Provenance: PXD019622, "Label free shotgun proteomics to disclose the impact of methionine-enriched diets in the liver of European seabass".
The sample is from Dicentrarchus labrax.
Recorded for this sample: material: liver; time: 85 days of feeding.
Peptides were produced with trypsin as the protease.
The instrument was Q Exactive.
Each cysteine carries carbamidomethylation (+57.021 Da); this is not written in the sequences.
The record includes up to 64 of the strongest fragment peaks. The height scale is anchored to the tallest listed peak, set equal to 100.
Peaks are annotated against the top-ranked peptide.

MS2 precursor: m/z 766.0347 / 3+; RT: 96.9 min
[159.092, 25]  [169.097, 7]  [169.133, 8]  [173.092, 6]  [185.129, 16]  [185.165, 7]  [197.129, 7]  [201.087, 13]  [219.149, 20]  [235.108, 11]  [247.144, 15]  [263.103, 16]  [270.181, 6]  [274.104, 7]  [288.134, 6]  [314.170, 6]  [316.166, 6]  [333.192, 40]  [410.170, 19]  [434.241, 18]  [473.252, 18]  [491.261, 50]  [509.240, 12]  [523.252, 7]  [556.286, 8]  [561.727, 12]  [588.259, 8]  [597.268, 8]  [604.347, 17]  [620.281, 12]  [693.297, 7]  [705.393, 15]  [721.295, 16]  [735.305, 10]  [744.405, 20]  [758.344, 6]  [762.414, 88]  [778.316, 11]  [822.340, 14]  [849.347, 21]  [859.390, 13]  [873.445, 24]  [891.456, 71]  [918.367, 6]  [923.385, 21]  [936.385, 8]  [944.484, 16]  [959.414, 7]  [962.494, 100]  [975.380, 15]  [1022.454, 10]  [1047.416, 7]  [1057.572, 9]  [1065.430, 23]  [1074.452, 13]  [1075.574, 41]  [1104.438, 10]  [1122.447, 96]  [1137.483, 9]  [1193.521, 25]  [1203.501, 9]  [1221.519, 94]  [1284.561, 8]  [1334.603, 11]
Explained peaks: {"962.494": "y9", "1122.447": "b11", "1221.519": "b12", "762.414": "y7", "891.456": "y8", "491.261": "y4", "1075.574": "y10", "333.192": "y2", "159.092": "imm. W", "1193.521": "a12", "873.445": "y8-H2O", "1065.430": "b10", "849.347": "b8", "744.405": "y7-H2O", "473.252": "y4-H2O", "434.241": "y3", "604.347": "y5", "944.484": "y9-H2O", "721.295": "b6", "263.103": "b2", "185.129": "int LA", "705.393": "y6", "201.087": "int AE", "561.727": "b11++", "778.316": "b7", "1334.603": "b13", "235.108": "a2", "1104.438": "b11-H2O", "1057.572": "y10-H2O", "1203.501": "b12-H2O", "936.385": "b9", "1047.416": "b10-H2O", "693.297": "a6", "274.104": "int SEG", "173.092": "int AE-CO", "288.134": "int TW", "918.367": "b9-H2O", "316.166": "y2-NH3", "270.181": "int GVL", "314.170": "int LAE"}
Candidates:
1. FDYTGHGASEGVLAEGTIGTWK - firm
Mods: none
Chemical formula: C103H150N26O34
Mass error: +0.7 ppm
Share of listed intensity explained: 79%
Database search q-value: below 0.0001
Order not fixed by the main ion series: F1-D2, Y3-H6, W21-K22